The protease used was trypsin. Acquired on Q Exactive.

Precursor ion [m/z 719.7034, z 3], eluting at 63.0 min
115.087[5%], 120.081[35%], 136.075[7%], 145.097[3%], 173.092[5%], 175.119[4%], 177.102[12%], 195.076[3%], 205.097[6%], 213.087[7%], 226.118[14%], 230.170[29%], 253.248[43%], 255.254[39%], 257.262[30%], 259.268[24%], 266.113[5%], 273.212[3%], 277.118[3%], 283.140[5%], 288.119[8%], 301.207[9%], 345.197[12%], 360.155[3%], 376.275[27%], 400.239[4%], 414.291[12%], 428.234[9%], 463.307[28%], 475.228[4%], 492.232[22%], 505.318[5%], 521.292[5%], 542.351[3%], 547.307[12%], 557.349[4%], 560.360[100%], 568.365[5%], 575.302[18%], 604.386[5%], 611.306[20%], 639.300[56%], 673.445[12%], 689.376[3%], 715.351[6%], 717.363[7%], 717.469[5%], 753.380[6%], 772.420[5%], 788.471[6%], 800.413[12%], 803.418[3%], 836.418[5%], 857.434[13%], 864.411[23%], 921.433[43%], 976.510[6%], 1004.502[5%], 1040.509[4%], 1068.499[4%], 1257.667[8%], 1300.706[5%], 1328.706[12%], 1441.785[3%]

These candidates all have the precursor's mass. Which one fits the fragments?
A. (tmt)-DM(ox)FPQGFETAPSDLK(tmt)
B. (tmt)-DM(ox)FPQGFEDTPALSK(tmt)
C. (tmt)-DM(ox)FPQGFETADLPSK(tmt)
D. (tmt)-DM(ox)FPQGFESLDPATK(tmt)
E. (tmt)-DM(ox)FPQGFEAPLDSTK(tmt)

Best fit: C
Matches among the b and y ions: 9 for A, 8 for B, 11 for C, 7 for D and 7 for E.

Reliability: 99%
Explained peaks:
- y3, 560.360
- b3, 639.300
- b6, 921.433
- imm F, 120.081
- cleaved tag, 230.170
- y2, 463.307
- y1, 376.275
- b5, 864.411
- b2, 492.232
- a3, 611.306
- b3-CH4SO, 575.302
- int. PQ, 226.118
- b6-CH4SO, 857.434
- b5-CH4SO, 800.413
- y4, 673.445
- b1, 345.197
- int. GF-CO, 177.102
- b2-CH4SO, 428.234
- int. TAD, 288.119
- y5, 788.471
- int. GF, 205.097
- a5, 836.418
- int. PQG, 283.140
- int. TA, 173.092
- b7-CH4SO, 1004.502
- b7, 1068.499
- a7, 1040.509
- int. TA-CO, 145.097
- int. FE, 277.118
- y3-H2O, 542.351